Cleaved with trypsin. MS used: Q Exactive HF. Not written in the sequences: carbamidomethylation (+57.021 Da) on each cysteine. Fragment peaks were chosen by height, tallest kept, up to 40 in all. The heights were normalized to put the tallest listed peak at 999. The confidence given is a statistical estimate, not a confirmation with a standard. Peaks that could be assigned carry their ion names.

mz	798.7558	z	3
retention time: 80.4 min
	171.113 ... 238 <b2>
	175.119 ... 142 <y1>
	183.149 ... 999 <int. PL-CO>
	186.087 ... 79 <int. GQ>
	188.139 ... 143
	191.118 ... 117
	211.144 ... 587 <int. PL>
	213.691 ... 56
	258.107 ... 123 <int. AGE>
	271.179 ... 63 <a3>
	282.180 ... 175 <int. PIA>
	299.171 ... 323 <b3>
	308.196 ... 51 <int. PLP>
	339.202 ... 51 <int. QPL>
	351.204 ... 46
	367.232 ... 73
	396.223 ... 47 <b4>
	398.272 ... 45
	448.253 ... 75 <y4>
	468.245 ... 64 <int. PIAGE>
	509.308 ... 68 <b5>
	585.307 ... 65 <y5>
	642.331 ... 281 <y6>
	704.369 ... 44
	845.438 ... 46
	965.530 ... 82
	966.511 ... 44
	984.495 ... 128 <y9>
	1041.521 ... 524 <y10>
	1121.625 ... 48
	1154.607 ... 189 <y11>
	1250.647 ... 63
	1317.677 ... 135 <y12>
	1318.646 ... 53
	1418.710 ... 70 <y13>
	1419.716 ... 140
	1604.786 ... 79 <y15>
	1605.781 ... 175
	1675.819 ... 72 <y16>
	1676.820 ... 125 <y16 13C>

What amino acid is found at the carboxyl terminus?
Residue: arginine (R).

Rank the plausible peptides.
LGQPLPIAGETYLGWGVGHSSVR (very high)

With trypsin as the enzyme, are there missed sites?
Missed cleavages: none.

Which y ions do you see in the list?
y1, y4, y5, y6, y9, y10, y11, y12, y13, y15 and y16.

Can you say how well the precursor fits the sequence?
Theoretical m/z = 798.7570, thus error = -1.5 ppm.